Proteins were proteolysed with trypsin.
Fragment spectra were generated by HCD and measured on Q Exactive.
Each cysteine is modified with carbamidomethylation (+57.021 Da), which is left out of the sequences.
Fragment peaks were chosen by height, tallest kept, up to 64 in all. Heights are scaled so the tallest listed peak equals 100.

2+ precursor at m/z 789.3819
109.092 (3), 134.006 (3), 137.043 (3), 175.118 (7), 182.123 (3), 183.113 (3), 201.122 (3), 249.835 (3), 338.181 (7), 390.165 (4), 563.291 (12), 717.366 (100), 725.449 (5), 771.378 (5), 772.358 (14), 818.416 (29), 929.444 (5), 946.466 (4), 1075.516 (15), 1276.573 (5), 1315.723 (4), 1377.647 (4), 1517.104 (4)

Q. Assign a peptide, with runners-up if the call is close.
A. ISTSNEQTPGPGAYR (prob. 0.99)

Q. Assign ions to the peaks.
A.
m/z 175.118: y1
m/z 183.113: b2-H2O
m/z 201.122: b2
m/z 338.181: y2
m/z 563.291: y5
m/z 717.366: y7
m/z 818.416: y8
m/z 929.444: y9-NH3
m/z 946.466: y9
m/z 1075.516: y10
m/z 1276.573: y12
m/z 1377.647: y13

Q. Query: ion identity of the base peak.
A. mz=717.366; ion=y7; description=the last 7 residues (PGPGAYR), charge 1+

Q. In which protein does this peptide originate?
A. Uncharacterized protein (TRIADDRAFT_33050, B3SC03, Trichoplax adhaerens), residues 157 to 171.

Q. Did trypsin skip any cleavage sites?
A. No.

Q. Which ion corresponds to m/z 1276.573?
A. m/z 1276.573, ion y12, the last 12 residues (SNEQTPGPGAYR), charge 1+.